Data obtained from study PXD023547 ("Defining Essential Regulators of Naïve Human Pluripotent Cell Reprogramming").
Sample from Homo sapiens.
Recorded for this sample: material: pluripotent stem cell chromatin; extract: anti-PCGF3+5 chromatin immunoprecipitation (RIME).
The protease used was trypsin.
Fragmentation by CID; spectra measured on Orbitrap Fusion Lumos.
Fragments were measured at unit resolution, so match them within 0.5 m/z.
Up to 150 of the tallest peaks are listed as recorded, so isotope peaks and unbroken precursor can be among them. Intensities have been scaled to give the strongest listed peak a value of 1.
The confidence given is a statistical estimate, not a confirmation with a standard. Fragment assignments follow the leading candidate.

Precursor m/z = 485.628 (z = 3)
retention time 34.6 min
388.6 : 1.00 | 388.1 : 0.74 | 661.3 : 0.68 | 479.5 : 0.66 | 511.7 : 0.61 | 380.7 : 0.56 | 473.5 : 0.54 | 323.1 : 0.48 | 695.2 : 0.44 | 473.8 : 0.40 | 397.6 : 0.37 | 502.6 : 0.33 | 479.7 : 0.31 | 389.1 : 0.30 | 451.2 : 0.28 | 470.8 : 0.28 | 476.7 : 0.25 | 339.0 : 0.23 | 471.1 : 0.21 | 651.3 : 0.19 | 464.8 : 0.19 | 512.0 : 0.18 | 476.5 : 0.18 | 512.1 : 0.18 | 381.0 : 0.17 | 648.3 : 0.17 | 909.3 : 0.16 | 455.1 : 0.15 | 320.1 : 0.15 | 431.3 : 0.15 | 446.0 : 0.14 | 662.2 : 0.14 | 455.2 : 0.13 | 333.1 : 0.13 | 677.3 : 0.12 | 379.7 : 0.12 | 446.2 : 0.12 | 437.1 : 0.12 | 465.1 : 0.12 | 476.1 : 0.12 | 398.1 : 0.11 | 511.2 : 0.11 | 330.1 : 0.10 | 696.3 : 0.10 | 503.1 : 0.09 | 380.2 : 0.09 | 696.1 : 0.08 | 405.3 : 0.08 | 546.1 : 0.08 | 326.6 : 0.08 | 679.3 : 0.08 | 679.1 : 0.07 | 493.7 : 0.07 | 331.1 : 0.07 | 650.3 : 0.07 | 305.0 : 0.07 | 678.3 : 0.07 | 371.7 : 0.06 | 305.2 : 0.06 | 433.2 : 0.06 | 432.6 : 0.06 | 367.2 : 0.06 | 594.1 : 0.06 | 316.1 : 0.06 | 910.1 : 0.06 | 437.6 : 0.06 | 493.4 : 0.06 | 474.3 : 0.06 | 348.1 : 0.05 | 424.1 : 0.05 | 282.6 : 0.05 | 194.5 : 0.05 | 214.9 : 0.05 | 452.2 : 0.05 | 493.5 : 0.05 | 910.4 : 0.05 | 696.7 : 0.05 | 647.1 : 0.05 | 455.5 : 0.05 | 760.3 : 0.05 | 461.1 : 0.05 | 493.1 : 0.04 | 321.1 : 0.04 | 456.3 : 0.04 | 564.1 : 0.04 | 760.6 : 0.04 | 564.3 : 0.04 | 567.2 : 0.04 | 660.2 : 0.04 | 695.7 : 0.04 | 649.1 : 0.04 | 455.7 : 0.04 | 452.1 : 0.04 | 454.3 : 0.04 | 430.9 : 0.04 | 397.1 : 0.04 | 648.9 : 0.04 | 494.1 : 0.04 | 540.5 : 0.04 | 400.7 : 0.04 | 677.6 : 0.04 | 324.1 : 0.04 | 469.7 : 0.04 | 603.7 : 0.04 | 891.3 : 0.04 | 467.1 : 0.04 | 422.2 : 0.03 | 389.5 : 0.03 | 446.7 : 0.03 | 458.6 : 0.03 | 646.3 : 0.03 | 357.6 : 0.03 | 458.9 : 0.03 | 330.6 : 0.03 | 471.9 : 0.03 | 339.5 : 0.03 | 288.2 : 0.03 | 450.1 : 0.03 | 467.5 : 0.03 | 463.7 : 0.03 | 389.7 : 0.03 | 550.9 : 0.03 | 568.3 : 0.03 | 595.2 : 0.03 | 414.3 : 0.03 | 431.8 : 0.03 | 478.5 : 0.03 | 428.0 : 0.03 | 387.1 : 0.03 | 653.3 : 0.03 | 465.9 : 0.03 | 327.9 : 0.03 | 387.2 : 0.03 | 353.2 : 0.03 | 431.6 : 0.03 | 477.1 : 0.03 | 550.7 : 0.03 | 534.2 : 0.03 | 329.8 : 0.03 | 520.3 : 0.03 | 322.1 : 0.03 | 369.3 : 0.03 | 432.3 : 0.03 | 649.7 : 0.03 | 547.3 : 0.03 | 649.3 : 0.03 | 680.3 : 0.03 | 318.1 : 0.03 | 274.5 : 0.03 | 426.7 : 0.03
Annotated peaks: 451.2 y1 +K[+304.2071] | 511.7 y6++ | 677.3 b3 +[+304.2071]-EEN | 446.2 b5++ +TL | 380.7 b4-H2O++ or y4-H2O++ | 502.6 b6++ or y6-H2O++ | 479.5 precursor-H2O+++ | 452.1 y1 isotope
Peptide: [+304.2071]-EENTLLK[+304.2071]
Reliability: 85%
Alternatives: anything else [15%]
Theoretical neutral mass: 1453.8637 Da | Share of listed intensity explained: 16% | Bond coverage: 4 of 6 | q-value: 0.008 | Order not shown by the fragments: E2-N3, T4-L5